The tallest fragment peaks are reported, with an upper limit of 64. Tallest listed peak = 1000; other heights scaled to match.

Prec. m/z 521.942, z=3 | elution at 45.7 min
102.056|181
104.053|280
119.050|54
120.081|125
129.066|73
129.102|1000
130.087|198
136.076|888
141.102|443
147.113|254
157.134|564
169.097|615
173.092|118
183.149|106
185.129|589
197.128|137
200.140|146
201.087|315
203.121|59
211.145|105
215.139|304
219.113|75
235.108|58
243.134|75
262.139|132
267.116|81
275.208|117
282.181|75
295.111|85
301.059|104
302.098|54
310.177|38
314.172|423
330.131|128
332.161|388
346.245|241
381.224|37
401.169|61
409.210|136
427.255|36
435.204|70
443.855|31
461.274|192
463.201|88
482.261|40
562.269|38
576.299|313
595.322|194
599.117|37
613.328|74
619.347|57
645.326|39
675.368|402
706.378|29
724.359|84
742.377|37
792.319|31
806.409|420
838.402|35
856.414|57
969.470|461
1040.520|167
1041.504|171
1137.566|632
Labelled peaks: y1 (147.113), y2 (275.208), y3 (346.245), y4 (461.274), y5 (576.299), y6 (675.368), y7 (806.409), y8 (969.470), y10 (1137.566), b2 (185.129), b3 (314.172), b4 (427.255), y1-H2O (129.102), y1-NH3 (130.087), a2 (157.134), int PA-CO (141.102), int PA (169.097), int AE-CO (173.092), int IP-CO (183.149), int AK (200.140), int AE (201.087), int IP (211.145), int AY (235.108), int YM-CO (267.116), int IPA (282.181), int YM (295.111), int DDA (302.098), int VDD (330.131), int PAY (332.161), int VDDA (401.169), int PAYM (463.201), int PAYMV (562.269), imm(E) (102.056), imm(M) (104.053), imm(Y) (136.076)
Rank 1: LAEIPAYMVDDAKK - 99%
Mods: none
Molecular formula: C70H114N16O22S
Bond coverage: 11 of 13
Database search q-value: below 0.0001
Protein: Elongation factor G (fusA, A0A0B7GY56)
Location: 197-210
Observed mass: 1562.804 Da
Looks chimeric with: ELRVDENSPLFDK, 3+, precursor 521.27. Ions: b2 (243.134), y2 (262.139), y3 (409.210), b5 (613.328), y5 (619.347), y6 (706.378), b6 (742.377), b7 (856.414)

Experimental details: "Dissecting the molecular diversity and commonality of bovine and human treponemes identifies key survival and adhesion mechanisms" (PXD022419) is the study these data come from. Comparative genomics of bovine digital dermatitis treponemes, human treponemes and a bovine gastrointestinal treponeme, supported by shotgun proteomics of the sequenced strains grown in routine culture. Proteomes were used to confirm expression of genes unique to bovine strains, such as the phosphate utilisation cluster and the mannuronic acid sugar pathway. Peptides were generated by digestion with trypsin. These spectra were measured on Q Exactive.